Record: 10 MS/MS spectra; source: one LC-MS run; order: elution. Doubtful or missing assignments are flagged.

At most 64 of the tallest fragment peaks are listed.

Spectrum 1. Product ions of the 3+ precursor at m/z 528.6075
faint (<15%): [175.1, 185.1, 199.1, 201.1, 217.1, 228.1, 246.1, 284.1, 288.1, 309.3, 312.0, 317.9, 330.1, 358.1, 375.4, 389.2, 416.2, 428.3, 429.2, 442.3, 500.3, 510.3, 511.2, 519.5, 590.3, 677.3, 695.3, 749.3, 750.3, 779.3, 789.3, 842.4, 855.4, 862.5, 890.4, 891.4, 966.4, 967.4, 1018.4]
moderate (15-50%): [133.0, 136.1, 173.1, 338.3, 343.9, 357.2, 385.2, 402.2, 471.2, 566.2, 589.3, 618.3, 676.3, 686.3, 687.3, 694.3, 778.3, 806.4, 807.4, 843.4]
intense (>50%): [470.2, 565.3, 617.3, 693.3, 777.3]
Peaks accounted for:
- 175.1: y_1
- 288.1: y_2
- 402.2: y_3
- 565.3: y_4
- 693.3: y_5
- 806.4: y_6
- 966.4: y_7
- 357.2: b_3
- 470.2: b_4
- 617.3: b_5
- 309.3: b_5^2
- 777.3: b_6
- 389.2: b_6^2
- 890.4: b_7
- 1018.4: b_8
- 385.2: y_3-NH3
- 676.3: y_5-NH3
- 789.3: y_6-NH3
- 442.3: a_4
- 589.3: a_5
- 136.1: imm. Y
- 471.2: b_4 13C
- 566.2: y_4 13C
- 618.3: b_5 13C
- 677.3: y_5-NH3 13C
- 694.3: y_5 13C
- 778.3: b_6 13C
- 891.4: b_7 13C
- 967.4: y_7 13C
Suggested sequence: REAIFC[+57.0215]IQYNIR as its M+1 isotope - 45%; REAIFC[+57.0215]IQ[+0.9840]YNIR - 45%
Observed mass: 1582.801 Da (M+1 peak)

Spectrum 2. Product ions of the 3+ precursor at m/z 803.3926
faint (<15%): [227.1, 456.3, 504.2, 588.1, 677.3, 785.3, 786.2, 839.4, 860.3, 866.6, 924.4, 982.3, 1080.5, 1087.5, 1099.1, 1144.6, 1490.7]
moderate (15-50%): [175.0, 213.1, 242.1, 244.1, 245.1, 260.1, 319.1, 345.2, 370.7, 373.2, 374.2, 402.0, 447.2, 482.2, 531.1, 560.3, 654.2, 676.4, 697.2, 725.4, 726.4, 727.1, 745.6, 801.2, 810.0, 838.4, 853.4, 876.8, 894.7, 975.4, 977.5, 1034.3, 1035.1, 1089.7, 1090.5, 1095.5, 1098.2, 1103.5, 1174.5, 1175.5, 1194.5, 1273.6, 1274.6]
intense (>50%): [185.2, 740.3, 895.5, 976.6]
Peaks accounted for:
- 319.1: y_3
- 482.2: y_4
- 242.1: y_4^2
- 654.2: y_6
- 725.4: y_7
- 838.4: y_8
- 975.4: y_9
- 588.1: y_11^2
- 1490.7: y_14
- 745.6: y_14^2
- 895.5: y_17^2
- 976.6: y_18^2
- 1034.3: y_19^2
- 213.1: b_2
- 456.3: b_4
- 676.4: b_6
- 786.2: b_14^2
- 244.1: y_2-H2O
- 1087.5: y_10-NH3
- 1089.7: y_20-H2O^2
- 185.2: a_2
- 677.3: b_6 13C
- 839.4: y_8 13C
Suggested sequence: LVQDYGLESEVAQ[+0.9840]HLAATYGDK - 30%; LVQDYGLESEVAQHLAATYGDK as its M+1 isotope - 25%; LVQ[+0.9840]DYGLESEVAQHLAATYGDK - 5%
Observed mass: 2407.156 Da

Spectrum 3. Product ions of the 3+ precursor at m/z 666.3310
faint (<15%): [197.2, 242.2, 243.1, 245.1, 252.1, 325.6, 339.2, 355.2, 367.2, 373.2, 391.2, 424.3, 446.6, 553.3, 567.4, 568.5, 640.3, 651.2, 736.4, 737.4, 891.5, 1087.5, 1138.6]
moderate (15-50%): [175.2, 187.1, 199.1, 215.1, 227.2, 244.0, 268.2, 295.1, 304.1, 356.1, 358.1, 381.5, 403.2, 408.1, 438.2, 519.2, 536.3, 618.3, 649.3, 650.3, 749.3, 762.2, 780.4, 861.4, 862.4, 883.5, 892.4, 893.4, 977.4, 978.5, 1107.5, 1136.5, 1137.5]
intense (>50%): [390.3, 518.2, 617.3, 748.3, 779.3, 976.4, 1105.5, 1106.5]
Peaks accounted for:
- 175.2: y_1
- 304.1: y_2
- 403.2: y_3
- 518.2: y_4
- 617.3: y_5
- 748.3: y_6
- 861.4: y_7
- 976.4: y_8
- 1105.5: y_9
- 553.3: y_9^2
- 295.1: b_2
- 408.1: b_3
- 536.3: b_4
- 650.3: b_5
- 325.6: b_5^2
- 779.3: b_6
- 390.3: b_6^2
- 892.4: b_7
- 1136.5: b_9
- 1087.5: y_9-H2O
- 618.3: y_5 13C
- 651.2: b_5 13C
- 749.3: y_6 13C
- 780.4: b_6 13C
- 862.4: y_7 13C
- 977.4: y_8 13C
- 1106.5: y_9 13C
- 1137.5: b_9 13C
Suggested sequence: HR[+0.9840]LQNEIEDLMVDVER - 90%
Calculated mass: 1995.9684 Da
Observed mass: 1995.971 Da

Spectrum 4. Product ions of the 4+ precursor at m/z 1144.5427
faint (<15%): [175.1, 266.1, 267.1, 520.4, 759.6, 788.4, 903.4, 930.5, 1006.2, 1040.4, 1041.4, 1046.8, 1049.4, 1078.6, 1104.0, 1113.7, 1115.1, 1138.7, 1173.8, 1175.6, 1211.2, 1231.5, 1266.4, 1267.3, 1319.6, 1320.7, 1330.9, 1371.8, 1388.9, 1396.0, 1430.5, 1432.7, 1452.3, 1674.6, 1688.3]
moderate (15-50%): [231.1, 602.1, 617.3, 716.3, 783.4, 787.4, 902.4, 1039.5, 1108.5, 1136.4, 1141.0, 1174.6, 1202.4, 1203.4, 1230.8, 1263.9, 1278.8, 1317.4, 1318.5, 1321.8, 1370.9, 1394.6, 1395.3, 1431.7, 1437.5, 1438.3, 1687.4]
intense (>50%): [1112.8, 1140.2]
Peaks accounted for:
- 175.1: y_1
- 617.3: y_5
- 716.3: y_6
- 787.4: y_7
- 902.4: y_8
- 1039.5: y_9
- 1202.4: y_10
- 1317.4: y_11
- 1430.5: y_12
- 1674.6: y_14
- 1115.1: y_19^2
- 1278.8: y_34^3
- 1437.5: y_38^3
- 266.1: b_2
- 1138.7: b_20^2
- 759.6: b_20^3
- 1230.8: b_22^2
- 1266.4: b_23^2
- 1006.2: b_27^3
- 1687.4: b_30^2
- 1263.9: b_33^3
- 520.4: y_9^2 or b_9-H2O^2
- 1049.4: b_28^3 or y_18-H2O^2
- 1370.9: y_36^3 or y_24^2
- 1394.6: b_25^2 or y_37^3
- 1140.2: precursor-H2O^4
- 788.4: y_7 13C
- 903.4: y_8 13C
- 1203.4: y_10 13C
- 1318.5: y_11 13C
Suggested sequence: KHEAFESDLAAHQDRVEQIAAIAQELN[+0.9840]ELDYHDAVNVNDR - 25%; KHEAFESDLAAHQDRVEQIAAIAQ[+0.9840]ELNELDYHDAVNVNDR - 20%; KHEAFESDLAAHQDRVEQ[+0.9840]IAAIAQELNELDYHDAVNVNDR - 10%; KHEAFESDLAAHQ[+0.9840]DRVEQIAAIAQELNELDYHDAVNVNDR - 10%
Observed mass: 4574.142 Da

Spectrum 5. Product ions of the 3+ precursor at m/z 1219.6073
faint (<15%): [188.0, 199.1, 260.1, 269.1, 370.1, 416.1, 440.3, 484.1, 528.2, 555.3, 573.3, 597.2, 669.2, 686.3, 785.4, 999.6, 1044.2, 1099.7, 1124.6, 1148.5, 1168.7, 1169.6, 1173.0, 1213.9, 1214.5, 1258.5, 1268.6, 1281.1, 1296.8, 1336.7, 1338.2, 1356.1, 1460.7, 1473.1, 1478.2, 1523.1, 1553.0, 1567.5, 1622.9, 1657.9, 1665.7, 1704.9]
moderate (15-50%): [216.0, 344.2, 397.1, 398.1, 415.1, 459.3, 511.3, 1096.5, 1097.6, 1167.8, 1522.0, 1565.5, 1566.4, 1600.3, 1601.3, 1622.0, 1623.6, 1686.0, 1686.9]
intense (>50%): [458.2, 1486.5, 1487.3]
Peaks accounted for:
- 260.1: y_2
- 458.2: y_4
- 573.3: y_5
- 785.4: y_7
- 999.6: y_9
- 1096.5: y_10
- 1167.8: y_11
- 1296.8: y_12
- 1522.0: y_27^2
- 1565.5: y_28^2
- 1622.0: y_29^2
- 1686.0: y_31^2
- 216.0: b_2
- 415.1: b_5
- 528.2: b_6
- 1665.7: b_17
- 1099.7: b_21^2
- 1281.1: b_24^2
- 1600.3: b_30^2
- 440.3: y_4-H2O
- 555.3: y_5-H2O
- 199.1: b_2-NH3
- 269.1: b_3-H2O
- 397.1: b_5-H2O
- 597.2: b_7-H2O
- 188.0: a_2
- 344.2: b_4 or y_3-NH3
- 511.3: b_6-NH3 or b_11^2
- 669.2: b_8-NH3 or y_6-NH3
- 686.3: y_6 or b_8
- 1044.2: y_18-H2O^2 or y_28^3
- 1486.5: y_26^2 or b_28^2
- 1213.9: precursor-H2O^3
- 416.1: b_5 13C
- 459.3: y_4 13C
- 1097.6: y_10 13C
- 1168.7: y_11 13C
Suggested sequence: NTAGAISAPSESTETIIC[+57.0215]KDEYEAPTIVLDPTIK + a sodium ion in place of a proton (+21.982 Da) (site open) - 90%
Observed mass: 3655.800 Da

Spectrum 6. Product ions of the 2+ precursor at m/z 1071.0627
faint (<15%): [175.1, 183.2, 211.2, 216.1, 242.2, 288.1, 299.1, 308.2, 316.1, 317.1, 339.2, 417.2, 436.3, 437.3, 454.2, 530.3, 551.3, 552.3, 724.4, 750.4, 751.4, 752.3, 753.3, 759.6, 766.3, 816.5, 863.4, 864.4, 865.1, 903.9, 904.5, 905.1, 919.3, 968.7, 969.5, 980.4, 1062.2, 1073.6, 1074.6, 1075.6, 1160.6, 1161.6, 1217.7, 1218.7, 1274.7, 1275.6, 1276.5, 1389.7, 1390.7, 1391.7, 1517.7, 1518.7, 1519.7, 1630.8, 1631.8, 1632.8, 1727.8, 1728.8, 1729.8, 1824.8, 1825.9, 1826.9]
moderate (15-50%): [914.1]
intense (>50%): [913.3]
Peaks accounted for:
- 175.1: y_1
- 417.2: y_3
- 750.4: y_6
- 863.4: y_7
- 1073.6: y_9
- 1274.7: y_12
- 1389.7: y_13
- 1517.7: y_14
- 759.6: y_14^2
- 1630.8: y_15
- 1727.8: y_16
- 913.3: y_17^2
- 316.1: b_2
- 980.4: b_9
- 1390.7: b_13
- 288.1: a_2
- 1391.7: b_13 13C
- 1631.8: y_15 13C
Suggested sequence: WEPPLKDGGSPILGYIIER as its M+1 isotope - 40%
Observed mass: 2140.111 Da (M+1 peak)

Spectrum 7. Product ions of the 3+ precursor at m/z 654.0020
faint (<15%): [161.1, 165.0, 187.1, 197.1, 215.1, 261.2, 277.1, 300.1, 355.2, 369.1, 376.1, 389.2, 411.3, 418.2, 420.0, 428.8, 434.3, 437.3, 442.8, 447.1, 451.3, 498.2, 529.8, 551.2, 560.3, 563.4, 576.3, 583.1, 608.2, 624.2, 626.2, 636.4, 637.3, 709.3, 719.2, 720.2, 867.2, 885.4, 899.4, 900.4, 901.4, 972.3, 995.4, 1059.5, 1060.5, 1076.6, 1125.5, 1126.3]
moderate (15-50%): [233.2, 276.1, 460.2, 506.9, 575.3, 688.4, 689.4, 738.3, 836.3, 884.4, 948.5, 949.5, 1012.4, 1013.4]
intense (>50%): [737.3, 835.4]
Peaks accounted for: none made
Suggested sequence: no peptide assigned
Observed mass: 1958.984 Da

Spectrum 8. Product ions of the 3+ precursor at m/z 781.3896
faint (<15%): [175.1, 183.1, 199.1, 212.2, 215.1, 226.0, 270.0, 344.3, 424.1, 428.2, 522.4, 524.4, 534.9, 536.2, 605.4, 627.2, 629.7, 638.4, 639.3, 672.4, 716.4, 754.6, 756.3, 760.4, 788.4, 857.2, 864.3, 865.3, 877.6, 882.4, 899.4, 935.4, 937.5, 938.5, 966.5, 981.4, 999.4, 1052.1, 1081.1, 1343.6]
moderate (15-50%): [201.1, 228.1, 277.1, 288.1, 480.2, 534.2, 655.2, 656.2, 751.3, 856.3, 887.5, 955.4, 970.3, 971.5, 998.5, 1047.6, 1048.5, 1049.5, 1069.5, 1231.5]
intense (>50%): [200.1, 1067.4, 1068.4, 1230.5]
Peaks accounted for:
- 480.2: y_4
- 627.2: y_5
- 856.3: y_7
- 970.3: y_8
- 1067.4: y_9
- 1230.5: y_10
- 1343.6: y_11
- 672.4: y_11^2
- 228.1: b_2
- 428.2: b_4
- 899.4: b_8
- 998.5: b_9
- 882.4: b_8-NH3
- 981.4: b_9-NH3
- 200.1: a_2
- 857.2: y_7 13C
- 999.4: b_9 13C
- 1068.4: y_9 13C
- 1231.5: y_10 13C
Suggested sequence: NLAEN[+0.9840]ISRVLYPNDNFFEGK as its M+1 isotope - 80%; N[+0.9840]LAENISRVLYPNDNFFEGK as its M+1 isotope - 10%
Observed mass: 2341.147 Da (M+1 peak)

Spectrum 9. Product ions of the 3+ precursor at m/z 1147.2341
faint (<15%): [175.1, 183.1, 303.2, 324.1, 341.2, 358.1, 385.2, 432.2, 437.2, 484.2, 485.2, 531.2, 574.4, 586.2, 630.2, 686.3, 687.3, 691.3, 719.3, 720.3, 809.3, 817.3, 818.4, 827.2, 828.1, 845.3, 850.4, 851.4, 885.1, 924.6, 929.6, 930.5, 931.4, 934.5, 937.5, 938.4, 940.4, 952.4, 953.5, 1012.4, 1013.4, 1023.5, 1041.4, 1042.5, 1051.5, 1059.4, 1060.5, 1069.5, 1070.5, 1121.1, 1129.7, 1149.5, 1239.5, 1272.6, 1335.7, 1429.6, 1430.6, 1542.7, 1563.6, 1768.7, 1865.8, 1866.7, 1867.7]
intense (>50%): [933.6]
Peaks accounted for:
- 175.1: y_1
- 303.2: y_2
- 432.2: y_3
- 531.2: y_4
- 630.2: y_5
- 850.4: y_7
- 937.5: y_8
- 1429.6: y_14
- 1542.7: y_15
- 1865.8: y_18
- 933.6: y_18^2
- 358.1: b_3
- 586.2: b_5
- 845.3: b_8
- 1059.4: b_10
- 1041.4: b_10-H2O
- 817.3: a_8
- 885.1: y_17^2 or b_16^2
- 851.4: y_7 13C
- 938.4: y_8 13C
- 1042.5: b_10-H2O 13C
- 1060.5: b_10 13C
- 1430.6: y_14 13C
- 1866.7: y_18 13C
Suggested sequence: IDEIDATSITISWEPPELD[-18.0106]GGAPLSGYVVEQR - 80%
Observed mass: 3438.680 Da

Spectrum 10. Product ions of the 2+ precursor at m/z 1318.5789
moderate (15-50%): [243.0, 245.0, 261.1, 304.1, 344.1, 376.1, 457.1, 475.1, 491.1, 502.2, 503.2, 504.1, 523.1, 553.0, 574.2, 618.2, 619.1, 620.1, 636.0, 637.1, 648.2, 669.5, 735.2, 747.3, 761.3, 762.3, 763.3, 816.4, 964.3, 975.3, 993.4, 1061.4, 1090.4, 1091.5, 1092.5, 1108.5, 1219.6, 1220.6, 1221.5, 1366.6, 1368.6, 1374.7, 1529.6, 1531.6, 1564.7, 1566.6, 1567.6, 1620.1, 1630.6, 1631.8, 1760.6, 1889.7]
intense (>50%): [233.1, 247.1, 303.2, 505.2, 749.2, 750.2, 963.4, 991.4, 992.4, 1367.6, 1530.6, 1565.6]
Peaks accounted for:
- 303.2: y_2
- 648.2: y_5
- 761.3: y_6
- 991.4: y_8
- 1090.4: y_9
- 1219.6: y_10
- 1366.6: y_11
- 1529.6: y_12
- 1630.6: y_13
- 1108.5: y_18^2
- 636.0: b_5
- 749.2: b_6
- 504.1: b_4-H2O
- 618.2: b_5-H2O
- 1091.5: y_9 13C
- 1631.8: y_13 13C
Suggested sequence: C[+57.0215]N[-17.0265]YTNIQETYFEVTELTEDQR - 60%; C[+57.0215]NYTN[-17.0265]IQETYFEVTELTEDQR - 10%
Observed mass: 2635.143 Da

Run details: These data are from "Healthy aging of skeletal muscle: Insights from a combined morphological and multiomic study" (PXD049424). Sampled organism(s): Homo sapiens. Conditions of this sample: material: skeletal muscle biopsy; clinical group: healthy (no neuromuscular disorder); extract: whole tissue protein lysate, tryptic digest. The protein sample was treated with trypsin for digestion. Which instrument and fragmentation? Orbitrap Fusion Lumos and HCD. Fragment tolerance: 0.5 m/z.